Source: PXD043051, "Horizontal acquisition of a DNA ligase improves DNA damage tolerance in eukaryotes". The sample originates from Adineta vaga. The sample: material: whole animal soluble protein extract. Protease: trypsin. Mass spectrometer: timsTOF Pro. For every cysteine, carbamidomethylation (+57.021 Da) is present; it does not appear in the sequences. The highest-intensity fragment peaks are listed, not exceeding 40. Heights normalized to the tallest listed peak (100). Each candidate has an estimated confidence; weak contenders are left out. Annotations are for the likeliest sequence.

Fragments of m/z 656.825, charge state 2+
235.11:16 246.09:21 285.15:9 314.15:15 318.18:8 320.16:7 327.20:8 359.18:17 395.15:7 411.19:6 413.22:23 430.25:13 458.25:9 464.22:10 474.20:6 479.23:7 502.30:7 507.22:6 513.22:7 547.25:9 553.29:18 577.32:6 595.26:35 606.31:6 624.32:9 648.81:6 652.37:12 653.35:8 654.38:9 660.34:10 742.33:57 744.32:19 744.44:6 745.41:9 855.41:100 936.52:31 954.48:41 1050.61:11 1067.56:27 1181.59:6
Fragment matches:
m/z 464.22: y4
m/z 595.26: y5 +M
m/z 742.33: y6 +F
m/z 855.41: y7 +L
m/z 954.48: y8 +V
m/z 1067.56: y9 +L
m/z 1181.59: y10 +N
m/z 246.09: b2 +MN
m/z 359.18: b3 +L
m/z 458.25: b4 +V
m/z 430.25: a4
m/z 327.20: internal NLV
ID: MNLVLFMDAMK
Est. probability: 99%
Mods: none
Share of listed intensity explained: 54%
Bond coverage: 7 of 10
Measured neutral mass: 1311.635 Da
Order not shown by the fragments: D8-K11